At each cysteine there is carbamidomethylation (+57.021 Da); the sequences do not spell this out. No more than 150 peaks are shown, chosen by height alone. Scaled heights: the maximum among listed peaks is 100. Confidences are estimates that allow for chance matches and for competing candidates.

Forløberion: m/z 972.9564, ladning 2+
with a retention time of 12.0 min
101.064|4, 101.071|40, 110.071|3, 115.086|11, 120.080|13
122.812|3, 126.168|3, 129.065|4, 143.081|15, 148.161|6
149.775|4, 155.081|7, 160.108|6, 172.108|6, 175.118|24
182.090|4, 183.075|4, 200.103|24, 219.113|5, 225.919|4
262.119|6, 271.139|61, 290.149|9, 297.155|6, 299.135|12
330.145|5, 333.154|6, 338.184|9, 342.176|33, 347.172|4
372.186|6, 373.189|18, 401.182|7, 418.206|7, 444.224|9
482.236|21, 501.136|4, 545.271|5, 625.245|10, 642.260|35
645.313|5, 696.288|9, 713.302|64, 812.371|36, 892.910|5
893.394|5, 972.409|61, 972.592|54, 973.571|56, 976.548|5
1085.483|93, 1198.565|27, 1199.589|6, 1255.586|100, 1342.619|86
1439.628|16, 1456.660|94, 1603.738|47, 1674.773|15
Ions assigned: 101.071 = Imm-Q | 115.086 = a2 | 120.080 = Imm-F | 143.081 = b2 | 172.108 = int(AQ-CO) | 175.118 = y1 | 200.103 = int(AQ) | 219.113 = int(AF) | 262.119 = int(FN) | 271.139 = b3 | 333.154 = int(AFN) | 338.184 = y2 | 342.176 = b4 | 347.172 = int(QAF) | 372.186 = int(NSGL) | 373.189 = int(LCV) | 418.206 = int(AQAF) | 444.224 = int(GLLC) | 482.236 = y4 | 642.260 = y5 | 713.302 = y6 | 812.371 = y7 | 892.910 = y16-H2O²⁺ | 1085.483 = y9 | 1198.565 = y10 | 1255.586 = y11 | 1342.619 = y12 | 1439.628 = y13-NH3 | 1456.660 = y13 | 1603.738 = y14 | 1674.773 = y15
Peptide matches:
* AAQAFNSGLLCVACGSYR: very strong
Calculated monoisotopic mass: 1943.8982 Da | Explained intensity: 75% | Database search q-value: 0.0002 | Order not fixed by the main ion series: L10-C11, G15-S16

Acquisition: The protease here was trypsin. Acquisition was done on Orbitrap Fusion Lumos.